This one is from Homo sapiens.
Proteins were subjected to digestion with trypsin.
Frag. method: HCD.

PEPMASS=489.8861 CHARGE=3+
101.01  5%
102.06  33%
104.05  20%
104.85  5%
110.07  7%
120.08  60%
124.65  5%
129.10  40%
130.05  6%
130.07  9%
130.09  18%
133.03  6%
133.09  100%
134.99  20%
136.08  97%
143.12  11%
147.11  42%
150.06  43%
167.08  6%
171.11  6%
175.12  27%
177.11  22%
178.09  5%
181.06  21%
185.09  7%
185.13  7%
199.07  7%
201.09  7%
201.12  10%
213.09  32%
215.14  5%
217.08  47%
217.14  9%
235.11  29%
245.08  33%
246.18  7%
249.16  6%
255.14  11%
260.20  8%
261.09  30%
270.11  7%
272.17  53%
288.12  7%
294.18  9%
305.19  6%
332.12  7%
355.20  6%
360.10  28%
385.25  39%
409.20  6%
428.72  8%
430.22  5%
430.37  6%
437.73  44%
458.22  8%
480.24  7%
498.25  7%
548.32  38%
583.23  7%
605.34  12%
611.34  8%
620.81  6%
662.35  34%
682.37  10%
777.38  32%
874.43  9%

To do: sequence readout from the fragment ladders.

The 3+ precursor ion, m/z 489.8861, has neutral mass 1466.636 Da.

In the y series, reading runs from the C-terminus and begins at water plus a proton (19.018):
y1 175.12: +156.10 = R
y2 272.17: +97.05 = P
y3 385.25: +113.08 = L/I
y4 548.32: +163.07 = Y
y5 605.34: +57.02 = G
y6 662.35: +57.01 = G
y7 777.38: +115.03 = D
y8 874.43: +97.05 = P
Last y -> MH+ (whole peptide): 593.21 = a stretch that the mass alone does not identify

The b ladder begins at 1.007 (a proton) and is read from the N-terminus:
b2 245.08: +244.07 = a mass that would fit D + E, or M(+15.99) + P
b3 360.10: +115.02 = D

b 360.10 plus y 874.43 differs from the neutral mass plus two protons by 234.12 = a mass that would fit H + P

Result: [244.07 Da]D[234.12 Da]PDGGYLPR, incomplete where a mass is shown. I and L are not distinguished.

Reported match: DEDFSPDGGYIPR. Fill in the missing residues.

244.07 = DE (calculated 244.070)
234.12 = FS (calculated 234.100)
The whole peptide comes to 1466.631 Da, against 1466.636 measured.

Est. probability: 0.99
Annotation: 175.12 is y1, 272.17 is y2, 385.25 is y3, 548.32 is y4, 605.34 is y5, 662.35 is y6, 777.38 is y7, 874.43 is y8, 437.73 is y8++, 245.08 is b2, 360.10 is b3, 255.14 is y2-NH3, 428.72 is y8-H2O++, 217.08 is a2, 167.08 is SP-H2O internal, 185.09 is SP internal, 213.09 is PD internal, 235.11 is FS internal, 270.11 is PDG internal, 102.06 is immonium E, 120.08 is immonium F, 136.08 is immonium Y